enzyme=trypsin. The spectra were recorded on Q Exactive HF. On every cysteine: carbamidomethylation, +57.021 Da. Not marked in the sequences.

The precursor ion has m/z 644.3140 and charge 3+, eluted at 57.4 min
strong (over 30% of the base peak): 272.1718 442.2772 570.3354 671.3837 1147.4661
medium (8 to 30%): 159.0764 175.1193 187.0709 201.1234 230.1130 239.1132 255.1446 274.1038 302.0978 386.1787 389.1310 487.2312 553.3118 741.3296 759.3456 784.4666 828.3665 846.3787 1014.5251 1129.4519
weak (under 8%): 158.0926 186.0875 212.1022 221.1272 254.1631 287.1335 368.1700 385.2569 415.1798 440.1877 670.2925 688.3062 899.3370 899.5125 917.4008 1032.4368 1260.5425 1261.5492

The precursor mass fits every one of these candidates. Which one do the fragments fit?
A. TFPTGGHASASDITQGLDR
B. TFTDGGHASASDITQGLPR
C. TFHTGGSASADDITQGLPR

C (TFHTGGSASADDITQGLPR). Matched b and y ions by option: 1 for A, 10 for B and 17 for C.

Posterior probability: 99%
Peak identities: y6 at 671.3837; y4 at 442.2772; y2 at 272.1718; y5 at 570.3354; b12 at 1147.4661; y2-NH3 at 255.1446; y1 at 175.1193; b3 at 386.1787; y7 at 784.4666; b9 at 846.3787; y9 at 1014.5251; y5-NH3 at 553.3118; b8-H2O at 741.3296; b9-H2O at 828.3665; b8 at 759.3456; internal ADD at 302.0978; internal TQ at 230.1130; internal TG at 159.0764; internal SAD at 274.1038; internal SADD at 389.1310; b12-H2O at 1129.4519; internal AD at 187.0709; internal HT at 239.1132; b4 at 487.2312; y1-NH3 at 158.0926; a2 at 221.1272; b7-H2O at 670.2925; internal TQG at 287.1335; b11 at 1032.4368; internal QG at 186.0875; b13 13C at 1261.5492; internal TQ-H2O at 212.1022; b3-H2O at 368.1700; y3 at 385.2569; b7 at 688.3062; internal ADDI at 415.1798; b13 at 1260.5425; y2-H2O at 254.1631; b10 at 917.4008